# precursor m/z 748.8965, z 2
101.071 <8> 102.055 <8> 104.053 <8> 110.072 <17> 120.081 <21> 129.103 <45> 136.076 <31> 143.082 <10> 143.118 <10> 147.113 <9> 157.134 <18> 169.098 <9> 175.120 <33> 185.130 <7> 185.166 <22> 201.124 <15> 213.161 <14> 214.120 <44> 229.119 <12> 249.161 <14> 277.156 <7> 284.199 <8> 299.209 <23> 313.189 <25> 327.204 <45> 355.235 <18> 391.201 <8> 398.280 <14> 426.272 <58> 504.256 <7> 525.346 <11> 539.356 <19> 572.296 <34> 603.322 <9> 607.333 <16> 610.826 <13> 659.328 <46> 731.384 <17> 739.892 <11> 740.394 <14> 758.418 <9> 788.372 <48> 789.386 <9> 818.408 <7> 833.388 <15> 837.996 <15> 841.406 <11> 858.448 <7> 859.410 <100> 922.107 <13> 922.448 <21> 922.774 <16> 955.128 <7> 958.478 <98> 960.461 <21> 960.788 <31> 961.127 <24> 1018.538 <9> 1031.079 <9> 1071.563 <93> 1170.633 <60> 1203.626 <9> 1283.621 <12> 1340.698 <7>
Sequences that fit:
1. YLNASLLDEFRR, probable, 90%
PTMs: none; Mass error: +0.1 ppm; Intensity explained: 14%; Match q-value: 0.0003; Observed mass: 1495.778 Da
Fragment matches:
imm. E: 102.055
imm. F: 120.081
imm. Y: 136.076
y1: 175.120
a2: 249.161
b2: 277.156
b3: 391.201
y4: 607.333
y10++: 610.826
precursor-H2O++: 739.892
precursor-NH3++: 740.394
b7-NH3: 758.418
y8-NH3: 1018.538
y10-NH3: 1203.626

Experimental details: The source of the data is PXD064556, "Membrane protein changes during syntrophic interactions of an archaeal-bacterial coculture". Species listed for the study: Nitratidesulfovibrio vulgaris str. Hildenborough and Methanococcus maripaludis S2. Conditions of this sample: material: whole cells; medium: CCMA medium, anaerobic, 37 °C; time: stationary phase. The digestion used trypsin. These are HCD spectra acquired on Orbitrap Exploris 480.